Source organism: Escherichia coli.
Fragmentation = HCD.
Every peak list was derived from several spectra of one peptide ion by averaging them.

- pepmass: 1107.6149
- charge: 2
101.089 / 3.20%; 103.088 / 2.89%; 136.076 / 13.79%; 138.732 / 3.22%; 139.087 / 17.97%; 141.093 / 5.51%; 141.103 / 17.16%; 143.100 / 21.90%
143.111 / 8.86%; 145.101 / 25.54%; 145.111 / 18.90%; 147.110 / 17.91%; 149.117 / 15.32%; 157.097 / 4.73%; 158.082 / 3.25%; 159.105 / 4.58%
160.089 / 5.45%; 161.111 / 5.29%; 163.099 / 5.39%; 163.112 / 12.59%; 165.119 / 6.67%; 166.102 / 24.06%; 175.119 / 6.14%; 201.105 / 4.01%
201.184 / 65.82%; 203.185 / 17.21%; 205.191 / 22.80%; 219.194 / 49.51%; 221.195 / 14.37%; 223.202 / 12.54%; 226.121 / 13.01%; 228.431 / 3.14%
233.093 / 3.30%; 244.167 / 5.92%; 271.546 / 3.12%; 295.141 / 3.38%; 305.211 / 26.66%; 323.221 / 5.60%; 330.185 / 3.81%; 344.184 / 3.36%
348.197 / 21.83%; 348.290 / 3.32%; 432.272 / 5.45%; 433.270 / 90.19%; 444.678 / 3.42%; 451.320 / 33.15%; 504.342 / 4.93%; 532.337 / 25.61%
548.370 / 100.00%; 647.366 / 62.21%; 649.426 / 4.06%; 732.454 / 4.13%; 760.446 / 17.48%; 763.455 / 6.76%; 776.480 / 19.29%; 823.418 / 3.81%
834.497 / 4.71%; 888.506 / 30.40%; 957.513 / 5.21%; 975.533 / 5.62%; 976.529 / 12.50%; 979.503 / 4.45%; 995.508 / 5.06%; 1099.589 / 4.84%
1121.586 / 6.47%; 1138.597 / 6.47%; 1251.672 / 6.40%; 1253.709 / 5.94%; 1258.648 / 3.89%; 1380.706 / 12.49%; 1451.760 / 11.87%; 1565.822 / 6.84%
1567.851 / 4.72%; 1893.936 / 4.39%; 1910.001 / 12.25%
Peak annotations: y1 (451.320), y2 (548.370), y3 (649.426), y4 (763.455), y5 (834.497), y11 (1567.851), b1 (433.270), b2 (532.337), b3 (647.366), b4 (760.446), b5 (888.506), b6 (975.533), b7 (1138.597), b8 (1251.672), b9 (1380.706), b10 (1451.760), b11 (1565.822), b6-H2O (957.513), b7-NH3 (1121.586), a2 (504.342), a4 (732.454), imm Y (136.076), tag ion (305.211)
Interpretation: [iTRAQ8plex]-QVDLQSYLEANTPK[iTRAQ8plex]
Assignment confidence: 99%
Modifications: an iTRAQ 8-plex tag on the N-terminus and an iTRAQ 8-plex tag on K14
Theoretical neutral mass: 2213.2153 Da
Backbone bonds with an ion: 13 of 13
Protein match: Formate dehydrogenase, nitrate-inducible, major subunit (fdnG, P24183)
Order taken from the database: none